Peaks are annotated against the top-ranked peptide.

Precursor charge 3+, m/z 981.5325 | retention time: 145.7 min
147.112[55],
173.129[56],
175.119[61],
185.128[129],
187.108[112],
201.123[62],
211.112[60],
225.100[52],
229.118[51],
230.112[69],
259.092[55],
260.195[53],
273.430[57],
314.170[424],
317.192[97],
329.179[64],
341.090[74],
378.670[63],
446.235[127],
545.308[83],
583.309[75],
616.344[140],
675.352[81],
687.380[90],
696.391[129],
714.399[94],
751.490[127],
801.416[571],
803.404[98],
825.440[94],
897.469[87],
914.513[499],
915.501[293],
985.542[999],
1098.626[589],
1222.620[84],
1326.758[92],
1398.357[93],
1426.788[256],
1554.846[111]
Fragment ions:
m/z 175.119: y1 +R
m/z 317.192: y3 +AA
m/z 446.235: y4 +E
m/z 545.308: y5 +V
m/z 616.344: y6 +A
m/z 687.380: y7 +A
m/z 801.416: y8 +N
m/z 914.513: y9 +L
m/z 985.542: y10 +A
m/z 1098.626: y11 +L
m/z 1426.788: y14 +TNL
m/z 1554.846: y15 +Q
m/z 185.128: b2 +IA
m/z 314.170: b3 +E
m/z 714.399: b7
m/z 897.469: y9-NH3
m/z 696.391: b7-H2O
m/z 187.108: int(SV)
m/z 201.123: int(ID-CO)
m/z 229.118: int(ID)
m/z 230.112: int(QT)
m/z 329.179: int(TNL)
Plausible peptides: {"IAEITSVIDDIAFQTNLLALNAAVEAAR": "99%"}
Monoisotopic mass: 2941.5761 Da; Mass error: -0.1 ppm; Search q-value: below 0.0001; Protein: Mcp protein (mcp, Q6MPC5); Residues: 319-346; Organism: Bdellovibrio bacteriovorus; Precursor neutral mass: 2941.576 Da; Order taken from the database: I1-A2, I4-V7, I8-F13, T15-L17

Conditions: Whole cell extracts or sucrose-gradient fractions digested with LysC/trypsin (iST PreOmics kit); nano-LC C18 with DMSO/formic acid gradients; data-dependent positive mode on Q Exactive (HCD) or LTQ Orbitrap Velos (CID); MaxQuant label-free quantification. Experimental condition: organism: Bdellovibrio bacteriovorus; material: cells; extract: whole cell extract; method: Q Exactive, HCD, 120 min gradient. Protein cleavage by trypsin. MS/MS fragmentation: HCD.